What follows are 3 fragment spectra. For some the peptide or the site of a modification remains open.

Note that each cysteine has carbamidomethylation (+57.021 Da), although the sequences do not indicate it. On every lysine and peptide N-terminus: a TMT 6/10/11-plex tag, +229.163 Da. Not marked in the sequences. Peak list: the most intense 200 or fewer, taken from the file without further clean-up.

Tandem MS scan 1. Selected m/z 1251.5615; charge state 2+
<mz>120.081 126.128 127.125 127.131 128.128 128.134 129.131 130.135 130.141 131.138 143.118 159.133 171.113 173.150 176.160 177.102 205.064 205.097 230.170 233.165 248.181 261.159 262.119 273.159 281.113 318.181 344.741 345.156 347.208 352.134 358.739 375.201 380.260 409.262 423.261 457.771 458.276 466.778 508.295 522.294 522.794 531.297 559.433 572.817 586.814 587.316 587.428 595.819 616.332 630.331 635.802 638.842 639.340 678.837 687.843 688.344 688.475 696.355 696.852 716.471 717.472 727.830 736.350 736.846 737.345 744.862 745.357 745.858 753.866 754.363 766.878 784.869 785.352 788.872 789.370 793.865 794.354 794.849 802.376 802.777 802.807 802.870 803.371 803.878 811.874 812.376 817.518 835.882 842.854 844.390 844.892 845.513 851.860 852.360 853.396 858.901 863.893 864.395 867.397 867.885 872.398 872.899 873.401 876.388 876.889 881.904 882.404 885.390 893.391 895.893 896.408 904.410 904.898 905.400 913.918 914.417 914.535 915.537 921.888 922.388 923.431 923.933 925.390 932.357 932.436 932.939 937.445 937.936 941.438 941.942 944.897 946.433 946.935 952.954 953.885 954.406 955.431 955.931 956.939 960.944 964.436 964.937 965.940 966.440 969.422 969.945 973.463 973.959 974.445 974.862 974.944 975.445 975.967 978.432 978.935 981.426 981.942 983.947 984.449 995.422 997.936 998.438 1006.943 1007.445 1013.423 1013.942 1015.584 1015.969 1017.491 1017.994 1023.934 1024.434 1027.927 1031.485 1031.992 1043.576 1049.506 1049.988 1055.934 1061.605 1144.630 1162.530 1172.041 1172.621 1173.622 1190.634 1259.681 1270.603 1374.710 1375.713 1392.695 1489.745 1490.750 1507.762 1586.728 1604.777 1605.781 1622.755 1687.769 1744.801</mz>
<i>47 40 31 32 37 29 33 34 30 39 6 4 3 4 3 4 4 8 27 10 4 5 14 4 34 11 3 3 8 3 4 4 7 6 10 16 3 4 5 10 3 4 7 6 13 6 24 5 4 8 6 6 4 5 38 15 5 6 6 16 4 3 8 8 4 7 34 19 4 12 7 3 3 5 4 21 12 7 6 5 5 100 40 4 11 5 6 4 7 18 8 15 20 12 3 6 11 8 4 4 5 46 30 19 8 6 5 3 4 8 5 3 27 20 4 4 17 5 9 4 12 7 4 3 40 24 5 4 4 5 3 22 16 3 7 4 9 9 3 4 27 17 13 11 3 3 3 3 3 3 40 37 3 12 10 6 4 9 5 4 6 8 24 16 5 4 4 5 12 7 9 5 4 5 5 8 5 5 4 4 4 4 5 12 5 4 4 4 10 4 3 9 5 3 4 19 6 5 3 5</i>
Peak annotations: 281.11 is y2 +FD, 587.43 is b1 +K, 716.47 is b2 +E, 845.51 is b3 +E, 1270.60 is b6 +S[Phospho]EE, 914.54 is b4-H3PO4, 1043.58 is b5-H3PO4, 1172.62 is b6-H3PO4, 559.43 is a1, 688.48 is a2, 817.52 is a3, 120.08 is F immonium, 230.17 is tag ion, 126.13 is reporter ion, 127.13 is reporter ion, 127.13 is reporter ion, 128.13 is reporter ion, 128.13 is reporter ion, 129.13 is reporter ion, 130.14 is reporter ion, 130.14 is reporter ion, 131.14 is reporter ion, 717.47 is b2+i, 915.54 is b4-H3PO4+i, 1173.62 is b6-H3PO4+i
Potential peptides:
1. KEES[Phospho]EESEDDTSFGLFD - 90%
Theoretical neutral mass: 2501.0776 Da
Backbone bonds with an ion: 5 of 16
Measured neutral mass: 2501.108 Da

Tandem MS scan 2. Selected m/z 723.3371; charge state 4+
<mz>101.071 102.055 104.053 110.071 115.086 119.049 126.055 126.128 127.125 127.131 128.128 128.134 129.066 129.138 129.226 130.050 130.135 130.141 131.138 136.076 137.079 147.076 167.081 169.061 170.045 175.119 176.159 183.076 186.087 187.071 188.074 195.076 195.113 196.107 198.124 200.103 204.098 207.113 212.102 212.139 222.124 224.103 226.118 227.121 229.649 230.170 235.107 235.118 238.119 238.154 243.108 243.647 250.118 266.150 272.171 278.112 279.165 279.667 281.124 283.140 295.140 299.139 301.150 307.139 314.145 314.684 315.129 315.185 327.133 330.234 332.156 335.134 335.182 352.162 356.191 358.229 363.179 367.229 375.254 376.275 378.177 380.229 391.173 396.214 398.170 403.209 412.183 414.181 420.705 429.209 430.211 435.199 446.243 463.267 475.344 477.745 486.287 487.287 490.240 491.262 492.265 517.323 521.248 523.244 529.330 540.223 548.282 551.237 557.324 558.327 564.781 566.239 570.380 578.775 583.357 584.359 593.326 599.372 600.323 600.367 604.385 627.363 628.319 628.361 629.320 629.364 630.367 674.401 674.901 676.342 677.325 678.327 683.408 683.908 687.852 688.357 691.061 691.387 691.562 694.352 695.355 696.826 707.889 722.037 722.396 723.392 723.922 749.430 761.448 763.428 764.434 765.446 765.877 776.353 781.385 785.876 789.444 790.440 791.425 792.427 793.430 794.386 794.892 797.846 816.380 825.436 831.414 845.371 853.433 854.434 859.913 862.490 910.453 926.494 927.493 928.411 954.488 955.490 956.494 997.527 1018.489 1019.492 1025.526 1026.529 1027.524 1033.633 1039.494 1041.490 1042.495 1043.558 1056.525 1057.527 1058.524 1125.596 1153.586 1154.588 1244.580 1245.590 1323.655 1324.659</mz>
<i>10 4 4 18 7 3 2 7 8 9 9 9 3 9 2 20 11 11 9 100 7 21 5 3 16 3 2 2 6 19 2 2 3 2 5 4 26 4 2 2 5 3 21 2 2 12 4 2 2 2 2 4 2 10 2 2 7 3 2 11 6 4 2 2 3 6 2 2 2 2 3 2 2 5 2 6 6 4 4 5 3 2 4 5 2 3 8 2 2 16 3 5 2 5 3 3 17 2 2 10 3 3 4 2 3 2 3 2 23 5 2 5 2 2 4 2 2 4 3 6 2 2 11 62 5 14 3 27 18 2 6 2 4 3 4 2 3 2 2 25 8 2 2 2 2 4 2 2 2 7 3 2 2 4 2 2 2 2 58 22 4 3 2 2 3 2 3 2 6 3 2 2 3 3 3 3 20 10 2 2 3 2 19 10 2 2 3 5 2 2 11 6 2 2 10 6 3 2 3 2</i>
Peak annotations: 147.08 is y1 +Q, 204.10 is y2 +G, 332.16 is y3 +Q, 429.21 is y4 +P, 694.35 is y7 +PPA, 831.41 is y8 +H, 1056.53 is y10 +PQ, 1244.58 is y12 +GM, 358.23 is b1 +Q, 486.29 is b2 +Q, 557.32 is b3 +A, 628.36 is b4 +A, 791.43 is b5 +Y, 954.49 is b6 +Y, 1025.53 is b7 +A, 1153.59 is b8 +Q, 129.07 is y1-H2O, 186.09 is y2-H2O, 187.07 is y2-NH3, 314.15 is y3-H2O, 315.13 is y3-NH3, 412.18 is y4-NH3, 677.33 is y7-NH3, 1039.49 is y10-NH3, 1323.66 is b10-H3PO4, 330.23 is a1, 529.33 is a3, 600.37 is a4, 763.43 is a5, 926.49 is a6, 997.53 is a7, 1125.60 is a8, 195.11 is PP internal, 198.12 is PQ-CO internal, 200.10 is QA internal, 207.11 is AY-CO internal, 226.12 is PQ internal, 235.11 is AY internal, 235.12 is HP internal, 266.15 is PPA internal, 283.14 is PQG internal, 299.14 is YY-CO internal, 301.15 is AQT internal, 327.13 is YY internal, 363.18 is PQH internal, 398.17 is AYY internal, 403.21 is HPPA internal, 414.18 is PQGM internal, 491.26 is PPAPQ internal, 548.28 is PPAPQG internal, 628.32 is PQHPPA internal, 101.07 is Q immonium, 104.05 is M immonium, 110.07 is H immonium, 136.08 is Y immonium, 230.17 is tag ion, 126.13 is reporter ion, 127.13 is reporter ion, 127.13 is reporter ion, 128.13 is reporter ion, 128.13 is reporter ion, 129.14 is reporter ion, 130.14 is reporter ion, 130.14 is reporter ion, 131.14 is reporter ion, 137.08 is Y immonium+i, 188.07 is y2-NH3+i, 227.12 is PQ internal+i, 430.21 is y4+i, 487.29 is b2+i, 492.27 is PPAPQ internal+i, 558.33 is b3+i, 629.32 is PQHPPA internal+i, 629.36 is b4+i, 630.37 is b4+2i, 678.33 is y7-NH3+i, 695.36 is y7+i, 764.43 is a5+i, 792.43 is b5+i, 793.43 is b5+2i, 927.49 is a6+i, 955.49 is b6+i, 956.49 is b6+2i, 1026.53 is b7+i, 1027.52 is b7+2i, 1057.53 is y10+i, 1058.52 is y10+2i, 1154.59 is b8+i, 1245.59 is y12+i, 1324.66 is b10-H3PO4+i
Potential peptides:
1. QQAAYYAQTS[Phospho]PQGMPQHPPAPQGQ - 90%
2. QQAAYYAQT[Phospho]SPQGMPQHPPAPQGQ - 10%
The fragments leave the site open.
Theoretical neutral mass: 2889.3108 Da
Backbone bonds with an ion: 16 of 23
Measured neutral mass: 2889.319 Da

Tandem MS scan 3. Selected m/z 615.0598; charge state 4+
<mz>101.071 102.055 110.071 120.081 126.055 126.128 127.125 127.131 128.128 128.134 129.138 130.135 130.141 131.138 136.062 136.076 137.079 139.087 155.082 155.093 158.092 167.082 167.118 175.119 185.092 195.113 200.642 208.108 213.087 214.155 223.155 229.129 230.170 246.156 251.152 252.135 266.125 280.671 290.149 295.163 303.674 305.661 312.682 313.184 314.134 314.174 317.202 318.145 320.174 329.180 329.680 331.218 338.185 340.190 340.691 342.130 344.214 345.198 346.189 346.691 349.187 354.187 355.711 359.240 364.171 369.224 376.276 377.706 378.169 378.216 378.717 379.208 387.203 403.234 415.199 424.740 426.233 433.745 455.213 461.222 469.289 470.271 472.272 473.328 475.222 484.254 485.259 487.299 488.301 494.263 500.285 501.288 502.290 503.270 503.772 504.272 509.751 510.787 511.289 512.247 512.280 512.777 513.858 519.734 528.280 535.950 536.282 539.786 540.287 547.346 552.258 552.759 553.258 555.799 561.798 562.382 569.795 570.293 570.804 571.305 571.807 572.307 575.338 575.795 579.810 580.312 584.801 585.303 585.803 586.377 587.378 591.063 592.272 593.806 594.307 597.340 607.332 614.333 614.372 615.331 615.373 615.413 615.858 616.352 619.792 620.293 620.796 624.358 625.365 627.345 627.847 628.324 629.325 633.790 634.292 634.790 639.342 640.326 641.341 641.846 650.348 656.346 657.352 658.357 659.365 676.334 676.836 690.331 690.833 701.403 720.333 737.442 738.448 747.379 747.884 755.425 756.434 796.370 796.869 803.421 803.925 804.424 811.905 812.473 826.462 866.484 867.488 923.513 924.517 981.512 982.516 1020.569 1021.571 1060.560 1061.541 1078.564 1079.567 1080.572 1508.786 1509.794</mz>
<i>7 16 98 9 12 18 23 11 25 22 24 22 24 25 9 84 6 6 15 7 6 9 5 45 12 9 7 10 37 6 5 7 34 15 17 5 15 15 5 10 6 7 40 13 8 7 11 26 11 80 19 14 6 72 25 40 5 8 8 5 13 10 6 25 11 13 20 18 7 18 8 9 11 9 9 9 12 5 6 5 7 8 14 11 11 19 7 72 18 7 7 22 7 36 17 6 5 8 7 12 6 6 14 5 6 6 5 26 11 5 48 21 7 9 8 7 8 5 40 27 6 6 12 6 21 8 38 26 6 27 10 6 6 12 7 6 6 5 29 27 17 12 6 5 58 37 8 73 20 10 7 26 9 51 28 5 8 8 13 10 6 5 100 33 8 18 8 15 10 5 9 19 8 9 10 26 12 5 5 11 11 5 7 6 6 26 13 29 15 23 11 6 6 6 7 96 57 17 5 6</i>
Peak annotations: 175.12 is y1 +R, 246.16 is y2 +A, 359.24 is y3 +I, 487.30 is y4 +Q, 624.36 is y5 +H, 312.68 is y5²⁺, 737.44 is y6 +L, 369.22 is y6²⁺, 866.48 is y7 +E, 433.75 is y7²⁺, 981.51 is y8 +D, 1078.56 is y9 +P, 539.79 is y9²⁺, 1508.79 is y13, 803.42 is y14²⁺ +P, 535.95 is y14³⁺, 345.20 is b1 +D, 251.15 is b2²⁺ +R, 378.17 is b4²⁺ +SS[Phospho], 475.22 is b6²⁺ +PP, 552.26 is b8²⁺ +PG, 633.79 is b9²⁺ +Y, 690.33 is b10²⁺ +I, 796.37 is b12²⁺ +PD, 158.09 is y1-NH3, 229.13 is y2-NH3, 469.29 is y4-H2O, 470.27 is y4-NH3, 607.33 is y5-NH3, 424.74 is y7-H2O²⁺, 1060.56 is y9-H2O, 1061.54 is y9-NH3, 657.35 is b4-H3PO4, 329.18 is b4-H3PO4²⁺, 377.71 is b5-H3PO4²⁺, 426.23 is b6-H3PO4²⁺, 503.27 is b8-H3PO4²⁺, 584.80 is b9-H3PO4²⁺, 641.34 is b10-H3PO4²⁺, 747.38 is b12-H3PO4²⁺, 811.91 is b13-H3PO4²⁺, 317.20 is a1, 155.08 is PG internal, 167.12 is PP-CO internal, 185.09 is PD-CO internal, 195.11 is PP internal, 213.09 is PD internal, 252.14 is PPG internal, 266.13 is HQ internal, 313.18 is QIA internal, 318.15 is PGY internal, 342.13 is PDE internal, 349.19 is PPPG internal, 379.21 is LHQ internal, 415.20 is PPGY internal, 455.21 is IPDE internal, 512.25 is PPPGY internal, 528.28 is PPGYI internal, 592.27 is PDELH internal, 720.33 is PDELHQ internal, 101.07 is Q immonium, 102.06 is E immonium, 110.07 is H immonium, 136.08 is Y immonium, 230.17 is tag ion, 126.13 is reporter ion, 127.13 is reporter ion, 127.13 is reporter ion, 128.13 is reporter ion, 128.13 is reporter ion, 129.14 is reporter ion, 130.14 is reporter ion, 130.14 is reporter ion, 131.14 is reporter ion, 137.08 is Y immonium+i, 329.68 is b4-H3PO4²⁺+i, 488.30 is y4+i, 503.77 is b8-H3PO4²⁺+i, 504.27 is b8-H3PO4²⁺+2i, 536.28 is y14³⁺+i, 540.29 is y9²⁺+i, 552.76 is b8²⁺+i, 553.26 is b8²⁺+2i, 585.30 is b9-H3PO4²⁺+i, 585.80 is b9-H3PO4²⁺+2i, 625.37 is y5+i, 634.29 is b9²⁺+i, 634.79 is b9²⁺+2i, 641.85 is b10-H3PO4²⁺+i, 658.36 is b4-H3PO4+i, 659.37 is b4-H3PO4+2i, 690.83 is b10²⁺+i, 738.45 is y6+i, 747.88 is b12-H3PO4²⁺+i, 796.87 is b12²⁺+i, 803.93 is y14²⁺+i, 804.42 is y14²⁺+2i, 867.49 is y7+i, 982.52 is y8+i, 1079.57 is y9+i, 1080.57 is y9+2i, 1509.79 is y13+i
Potential peptides:
1. DRSS[Phospho]PPPGYIPDELHQIAR - 75%
2. DRS[Phospho]SPPPGYIPDELHQIAR - 20%
The fragments leave the site open.
Measured neutral mass: 2456.210 Da

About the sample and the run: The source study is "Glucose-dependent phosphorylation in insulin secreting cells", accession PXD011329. Origin (species): Rattus norvegicus. The peptides come from proteins digested with trypsin. The mass spectrometer was LTQ Orbitrap Elite.